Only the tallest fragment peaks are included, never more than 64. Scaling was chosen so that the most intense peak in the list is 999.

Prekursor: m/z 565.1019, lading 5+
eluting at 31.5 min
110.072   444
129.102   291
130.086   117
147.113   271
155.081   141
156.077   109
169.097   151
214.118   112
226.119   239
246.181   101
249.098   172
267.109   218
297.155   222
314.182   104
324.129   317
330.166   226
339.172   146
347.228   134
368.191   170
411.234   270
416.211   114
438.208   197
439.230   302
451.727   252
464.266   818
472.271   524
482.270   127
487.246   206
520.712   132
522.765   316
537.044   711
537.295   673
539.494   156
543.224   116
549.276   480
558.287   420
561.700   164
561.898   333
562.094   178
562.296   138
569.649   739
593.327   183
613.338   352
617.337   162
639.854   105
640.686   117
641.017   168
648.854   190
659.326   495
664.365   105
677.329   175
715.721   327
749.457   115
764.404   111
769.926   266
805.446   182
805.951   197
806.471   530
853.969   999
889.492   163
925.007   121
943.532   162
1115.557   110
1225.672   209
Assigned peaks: 147.113 y_1 +K, 246.181 y_2 +V, 347.228 y_3 +T, 749.457 y_7, 806.471 y_8 +G, 943.532 y_9 +H, 472.271 y_9^2, 1225.672 y_12 +PGQ, 613.338 y_12^2, 648.854 y_13^2 +A, 769.926 y_16^2 +GGK, 805.446 y_17^2 +A, 537.295 y_17^3, 853.969 y_18^2 +P, 569.649 y_18^3, 889.492 y_19^2 +A, 593.327 y_19^3, 925.007 y_20^2 +A, 640.686 y_21^3 +A, 664.365 y_22^3 +A, 715.721 y_24^3 +PG, 267.109 b_2 +(+42.01)-SH, 324.129 b_3 +G, 549.276 b_5 +PK, 677.329 b_6 +Q, 339.172 b_6^2, 416.211 b_8^2 +PG, 451.727 b_9^2 +A, 487.246 b_10^2 +A, 522.765 b_11^2 +A, 1115.557 b_12 +A, 558.287 b_12^2, 129.102 y_1-H2O, 130.086 y_1-NH3, 639.854 y_13-H2O^2, 249.098 b_2-H2O, 659.326 b_6-H2O, 330.166 b_6-H2O^2, 561.700 precursor-NH3^5, 155.081 internal GP, 169.097 internal AP, 214.118 internal AAA, 226.119 internal QP, 297.155 internal PGAA, 314.182 internal AGGK, 368.191 internal PGAAA, 411.234 internal GPKQ, 439.230 internal PGAAAA, 482.270 internal PAGGKA, 110.072 H immonium, 561.898 precursor-NH3^5 M+1, 562.094 precursor-NH3^5 M+2, 562.296 precursor-NH3^5 M+3, 641.017 y_21^3 M+1, 805.951 y_17^2 M+1
Proposed sequence: (+42.01)-SHGPKQPGAAAAPAGGKAPGQHGGFVVTVK
Match confidence: 0.99
Formula: C125H197N39O36
Calculated monoisotopic mass: 2820.4783 Da
Precursor mass error: -1.8 ppm
Intensity explained: 85%
Protein match: SWI/SNF-related matrix-associated actin-dependent regulator of chromatin subfamily E member 1-related (HMG20B, Q9P0W2)
Protein's organism: Homo sapiens
Measured neutral mass: 2820.473 Da

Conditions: Biological source: Homo sapiens. Proteolysis: trypsin. Ions fragmented via HCD.